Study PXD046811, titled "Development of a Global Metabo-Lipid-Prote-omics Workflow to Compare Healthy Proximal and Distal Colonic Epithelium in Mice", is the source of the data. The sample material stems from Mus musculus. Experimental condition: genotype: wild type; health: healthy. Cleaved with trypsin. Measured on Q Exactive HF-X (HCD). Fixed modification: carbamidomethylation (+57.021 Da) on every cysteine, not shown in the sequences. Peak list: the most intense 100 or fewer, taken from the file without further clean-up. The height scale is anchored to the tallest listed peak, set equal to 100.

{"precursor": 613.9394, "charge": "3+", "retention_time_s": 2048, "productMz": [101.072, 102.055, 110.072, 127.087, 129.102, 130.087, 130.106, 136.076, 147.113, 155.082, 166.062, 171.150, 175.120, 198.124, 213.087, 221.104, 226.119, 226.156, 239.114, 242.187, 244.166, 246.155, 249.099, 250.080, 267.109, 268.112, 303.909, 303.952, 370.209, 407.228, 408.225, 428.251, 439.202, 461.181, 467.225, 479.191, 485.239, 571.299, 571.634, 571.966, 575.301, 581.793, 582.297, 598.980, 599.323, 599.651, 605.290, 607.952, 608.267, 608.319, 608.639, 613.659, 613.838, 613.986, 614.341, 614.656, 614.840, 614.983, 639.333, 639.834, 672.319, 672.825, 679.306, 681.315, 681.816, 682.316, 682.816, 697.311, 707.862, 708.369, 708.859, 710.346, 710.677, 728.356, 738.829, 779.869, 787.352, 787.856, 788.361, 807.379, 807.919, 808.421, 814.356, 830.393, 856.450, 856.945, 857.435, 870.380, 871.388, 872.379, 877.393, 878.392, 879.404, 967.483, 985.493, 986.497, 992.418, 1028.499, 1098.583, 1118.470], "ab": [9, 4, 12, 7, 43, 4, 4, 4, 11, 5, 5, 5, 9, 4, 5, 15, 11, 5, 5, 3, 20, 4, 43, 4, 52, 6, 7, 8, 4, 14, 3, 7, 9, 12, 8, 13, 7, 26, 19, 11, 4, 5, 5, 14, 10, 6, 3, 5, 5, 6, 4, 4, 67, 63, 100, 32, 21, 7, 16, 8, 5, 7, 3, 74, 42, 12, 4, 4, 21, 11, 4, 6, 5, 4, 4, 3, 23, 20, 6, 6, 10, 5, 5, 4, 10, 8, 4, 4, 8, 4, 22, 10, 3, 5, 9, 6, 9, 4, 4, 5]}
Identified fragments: y1 +K = 147.113, y2 +P = 244.166, y3 +Y = 407.228, y7 = 877.393, y7^2 = 439.202, y8 +D = 992.418, y12^2 = 681.315, y13^2 +D = 738.829, y14^2 +P = 787.352, b2 +EH = 267.109, b4 +PD = 479.191, y1-H2O = 129.102, y1-NH3 = 130.087, y2-H2O = 226.156, y12-H2O^2 = 672.319, b2-H2O = 249.099, b4-H2O = 461.181, a1 = 102.055, a2 = 239.114, prec-NH3^3 = 608.267, internal PG-CO = 127.087, internal PG = 155.082, internal PD = 213.087, internal PGSK = 370.209, internal PGSKD = 485.239, Imm-H = 110.072, Imm-Y = 136.076, y1-H2O 13C = 130.106, b2 13C = 268.112, y12-H2O^2 13C = 672.825, y12^2 13C = 681.816, y12^2 13C2 = 682.316, y12^2 13C3 = 682.816, y14^2 13C = 787.856, y14^2 13C2 = 788.361, y7 13C = 878.392
Plausible peptides: {"EHPDPGSKDPEEDYPK": "near certain, 99%"}
Modified residues: none
Chemical formula: C79H114N20O31
Mass error: +0.3 ppm
Explained intensity: 43%
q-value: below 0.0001
Source protein: Set1/Ash2 histone methyltransferase complex subunit ASH2 (Ash2l, Q91X20)
Taxon: Mus musculus
Order taken from the database: E1-H2, P5-K8, P10-D13